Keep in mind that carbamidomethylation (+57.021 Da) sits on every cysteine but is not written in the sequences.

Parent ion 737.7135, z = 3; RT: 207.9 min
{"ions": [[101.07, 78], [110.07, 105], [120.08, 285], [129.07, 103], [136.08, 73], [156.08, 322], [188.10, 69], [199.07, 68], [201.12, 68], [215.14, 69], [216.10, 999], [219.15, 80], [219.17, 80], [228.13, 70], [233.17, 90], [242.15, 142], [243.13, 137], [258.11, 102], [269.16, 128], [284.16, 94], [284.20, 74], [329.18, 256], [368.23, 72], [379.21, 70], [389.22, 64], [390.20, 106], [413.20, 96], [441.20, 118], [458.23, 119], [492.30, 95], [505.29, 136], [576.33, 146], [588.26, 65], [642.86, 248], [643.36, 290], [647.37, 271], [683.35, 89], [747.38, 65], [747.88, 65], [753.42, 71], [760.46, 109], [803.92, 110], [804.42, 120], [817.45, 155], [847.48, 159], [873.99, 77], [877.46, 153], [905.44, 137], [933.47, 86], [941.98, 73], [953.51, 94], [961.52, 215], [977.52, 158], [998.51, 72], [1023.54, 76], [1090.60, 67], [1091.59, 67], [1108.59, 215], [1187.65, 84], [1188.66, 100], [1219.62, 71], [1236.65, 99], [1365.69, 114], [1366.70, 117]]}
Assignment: TNLEFLQEQFNSIAAHVLH, probability 99%
Modified residues: none | Molecular formula: C100H151N27O30 | Calculated monoisotopic mass: 2210.1120 Da | Mass error: +3.0 ppm | Explained intensity: 71% | Cleavages seen: 17 of 18 | Protein match: Large proline-rich protein BAG6 (BAG6, P46379) | Precursor neutral mass: 2210.119 Da | Residues the ladder does not order: T1-N2
Peak annotations: 101.07 immonium Q | 110.07 immonium H | 120.08 immonium F | 156.08 y1 | 188.10 a2 | 199.07 b2-NH3 | 201.12 internal-SI | 215.14 internal-LE-CO | 216.10 b2 | 228.13 internal-NL | 242.15 internal-LQ | 243.13 internal-LE | 258.11 internal-QE | 269.16 y2 | 329.18 b3 | 368.23 y3 | 379.21 internal-AAHV | 389.22 internal-FLQ | 390.20 internal-LEF | 441.20 b4-NH3 | 458.23 b4 | 505.29 y4 | 576.33 y5 | 588.26 b5-NH3 | 647.37 y6 | 683.35 y12(2+) | 747.38 y13(2+) | 747.88 y13(2+) M+1 | 760.46 y7 | 803.92 y14(2+) | 804.42 y14(2+) M+1 | 847.48 y8 | 877.46 y15(2+) | 933.47 y16-NH3(2+) | 941.98 y16(2+) | 961.52 y9 | 998.51 y17(2+) | 1108.59 y10 | 1219.62 y11-NH3 | 1236.65 y11 | 1365.69 y12 | 1366.70 y12 M+1

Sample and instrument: Organism: Homo sapiens. Recorded for this sample: material: FFPE prostate tissue; extract: whole cell protein extract; method: super-SILAC spike-in, SAX fractionation, Q Exactive. These are HCD spectra.